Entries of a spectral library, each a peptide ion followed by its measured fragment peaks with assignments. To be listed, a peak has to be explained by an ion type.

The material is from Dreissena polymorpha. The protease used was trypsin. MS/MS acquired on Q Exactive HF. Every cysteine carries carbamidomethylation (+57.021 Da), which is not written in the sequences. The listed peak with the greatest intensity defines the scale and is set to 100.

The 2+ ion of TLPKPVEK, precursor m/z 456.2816
70.066 9 P immonium
74.061 2 a1
84.045 1 E-H2O immonium
84.081 7 K-NH3 immonium
86.097 11 L/I immonium
129.102 21 y1-H2O
130.086 3 y1-NH3
147.113 5 y1
187.144 100 a2
197.128 3 b2-H2O
215.140 12 b2
226.155 11 internal PK
258.145 4 y2-H2O
276.156 7 y2
326.171 6 internal PVE
340.212 1 y6-H2O 2+
349.216 28 y6 2+
375.223 1 y3
405.757 2 y7 2+
422.275 2 b4-H2O
454.264 3 y4-H2O
472.276 50 y4
551.319 5 internal PKPVE
600.375 5 y5
679.411 1 y6-H2O
697.424 30 y6
Chance of being right: 99%

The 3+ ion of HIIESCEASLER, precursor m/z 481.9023
102.055 42 E immonium
110.072 100 H immonium
112.087 7 R-NH3 immonium
133.043 25 C(cam) immonium
158.092 8 y1-NH3
173.092 8 internal EA-CO
173.129 19 internal SL-CO
175.119 79 y1
201.087 8 internal EA
201.124 20 internal SL
223.155 41 a2
251.150 45 b2
304.159 6 y2
346.224 19 b3-H2O
364.233 20 b3
417.244 17 y3
493.276 23 b4
504.277 55 y4
557.307 6 y5-H2O
562.300 16 b5-H2O
570.771 6 b10 2+
575.316 46 y5
686.346 6 y6-H2O
704.362 24 y6
Chance of being right: 99%

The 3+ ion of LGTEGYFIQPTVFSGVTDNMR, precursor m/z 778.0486
171.113 18 b2
175.119 20 y1
181.097 46 internal PT-H2O
199.108 18 internal PT
207.113 7 internal FS-CO
233.164 9 internal FI-CO
235.107 6 internal FS
242.150 10 internal IQ
254.149 8 b3-H2O
261.159 6 internal FI
274.117 6 internal FSG-H2O
280.166 16 internal PTV-H2O
292.129 7 internal FSG
298.175 7 internal PTV
306.158 7 y2
311.139 7 internal YF
350.133 6 internal EGY
368.161 13 internal GYF
383.192 7 b4-H2O
389.217 9 internal FIQ
391.198 3 internal VFSG
403.176 8 y3-NH3
420.203 55 y3
481.244 6 internal GYFI
535.229 22 y4
603.279 17 b6-H2O
619.248 6 y5-NH3
621.288 8 b6
636.277 68 y5
735.346 23 y6
740.359 7 a7
750.346 33 b7-H2O
768.355 15 b7
792.367 90 y7
861.389 9 y8-H2O
863.424 18 b8-H2O
879.400 100 y8
991.491 16 b9-H2O
1008.464 8 y9-H2O
1009.490 26 b9
1026.467 96 y9
1125.532 27 y10
1189.593 12 b11-H2O
1207.591 5 b11
1226.584 8 y11
1305.632 15 y12-H2O
1323.638 33 y12
Chance of being right: 99%

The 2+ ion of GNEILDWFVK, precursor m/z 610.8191
86.097 67 L/I immonium
102.055 19 E immonium
120.081 31 F immonium
129.102 20 y1-H2O
130.086 20 y1-NH3
144.077 5 a2
147.112 37 y1
155.045 46 b2-NH3
159.091 41 W immonium
172.071 100 b2
215.140 11 internal EI-CO
226.083 3 internal NE-H2O
243.134 4 internal EI
244.093 5 internal NE
246.181 35 y2
273.118 4 a3
274.120 6 internal DW-CO
283.103 10 b3-H2O
284.087 49 b3-NH3
301.114 69 b3
302.114 32 internal DW
306.160 13 internal WF-CO
334.155 13 internal WF
342.202 4 internal ILD
393.251 32 y3
397.172 4 b4-NH3
414.198 5 b4
415.197 36 internal LDW
433.220 4 internal WFV
449.182 28 internal DWF
562.270 19 internal LDWF
579.330 42 y4
694.356 31 y5
807.439 81 y6
920.525 24 y7
1049.572 5 y8
Chance of being right: 99%